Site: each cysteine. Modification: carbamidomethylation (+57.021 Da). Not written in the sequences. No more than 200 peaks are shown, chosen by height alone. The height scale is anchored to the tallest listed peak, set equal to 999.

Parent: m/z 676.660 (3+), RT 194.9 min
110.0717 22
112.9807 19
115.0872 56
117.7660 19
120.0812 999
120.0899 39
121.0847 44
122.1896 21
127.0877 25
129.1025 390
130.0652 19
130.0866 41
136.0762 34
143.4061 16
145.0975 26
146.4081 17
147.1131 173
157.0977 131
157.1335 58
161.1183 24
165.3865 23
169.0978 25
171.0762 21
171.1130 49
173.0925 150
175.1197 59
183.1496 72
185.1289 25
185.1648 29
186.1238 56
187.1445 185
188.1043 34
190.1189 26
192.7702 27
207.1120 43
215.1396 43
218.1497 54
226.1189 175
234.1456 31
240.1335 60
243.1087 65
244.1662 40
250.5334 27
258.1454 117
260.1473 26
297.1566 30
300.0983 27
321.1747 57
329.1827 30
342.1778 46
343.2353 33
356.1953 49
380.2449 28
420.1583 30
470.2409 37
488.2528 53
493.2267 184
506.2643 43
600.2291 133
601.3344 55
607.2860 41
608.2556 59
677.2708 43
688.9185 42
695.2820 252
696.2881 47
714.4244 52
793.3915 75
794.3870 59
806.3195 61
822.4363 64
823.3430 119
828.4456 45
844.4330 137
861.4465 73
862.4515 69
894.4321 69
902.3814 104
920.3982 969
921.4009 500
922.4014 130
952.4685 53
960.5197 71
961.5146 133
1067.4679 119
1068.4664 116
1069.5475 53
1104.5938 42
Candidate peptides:
1) IGSFTIQNVFPQSDGDSSK picked at isotope +1, 0.85
2) something unlisted, 0.15
Modifications: none | Elemental formula: C88H135N23O32 | Calculated monoisotopic mass: 2025.9643 Da | Share of listed intensity explained: 72% | Cleavages seen: 13 of 18 | From protein: Heat shock 70 kDa protein 4L (HSPA4L, O95757) | Residues: 459-477 | Measured neutral mass: 2026.958 Da (M+1 peak)
Assignments:
ion	m/z
imm. F	120.0812
imm. F+i	121.0847
y1-H2O	129.1025
y1-NH3	130.0866
y1	147.1131
b2	171.1130
internal TI-CO	187.1445
internal TI	215.1396
internal PQ	226.1189
y2	234.1456
b3-H2O	240.1335
internal QN	243.1087
b3	258.1454
y3	321.1747
internal QNV	342.1778
internal IQN	356.1953
b5-H2O	488.2528
y5	493.2267
b5	506.2643
internal PQSDGD	600.2291
b6-H2O	601.3344
y6	608.2556
y7	695.2820
y7+i	696.2881
y8-NH3	806.3195
y8	823.3430
b8	861.4465
b8+i	862.4515
y9-H2O	902.3814
y9	920.3982
y9+i	921.4009
y9+2i	922.4014
b9	960.5197
b9+i	961.5146
y10	1067.4679
y10+i	1068.4664

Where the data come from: The analysed material came from Homo sapiens. The sample: strain: HEK293T; material: cells; method: Q Exactive, data-dependent MS/MS. The protease here was trypsin. Fragmentation mode: HCD.